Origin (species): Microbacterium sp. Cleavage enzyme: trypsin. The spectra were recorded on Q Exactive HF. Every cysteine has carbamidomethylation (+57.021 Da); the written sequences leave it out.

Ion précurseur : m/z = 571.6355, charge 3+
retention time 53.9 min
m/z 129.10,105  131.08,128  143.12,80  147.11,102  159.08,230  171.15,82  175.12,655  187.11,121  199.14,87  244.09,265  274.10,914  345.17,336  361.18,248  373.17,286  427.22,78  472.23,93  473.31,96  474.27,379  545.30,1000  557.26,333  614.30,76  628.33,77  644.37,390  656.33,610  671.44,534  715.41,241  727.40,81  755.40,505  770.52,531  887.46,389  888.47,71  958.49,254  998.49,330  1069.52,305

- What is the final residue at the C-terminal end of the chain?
  Residue: arginine (R).

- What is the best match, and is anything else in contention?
  GRDVEVVAGDAVAIADR
Chance of being right: 99%
Could also be: nothing close

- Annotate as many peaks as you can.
  171.15 -> int VV-CO, 175.12 -> y1, 199.14 -> int VV, 244.09 -> int AGD, 361.18 -> y3, 474.27 -> y4, 545.30 -> y5, 557.26 -> b5, 644.37 -> y6, 656.33 -> b6, 715.41 -> y7, 755.40 -> b7, 887.46 -> y9, 958.49 -> y10, 998.49 -> b10, 1069.52 -> b11
Likely interfering peptide: TGDVVVVVNIK (2+, m/z 571.84): 147.11 -> y1, 159.08 -> b2, 274.10 -> b3, 373.17 -> b4, 473.31 -> y4, 770.52 -> y7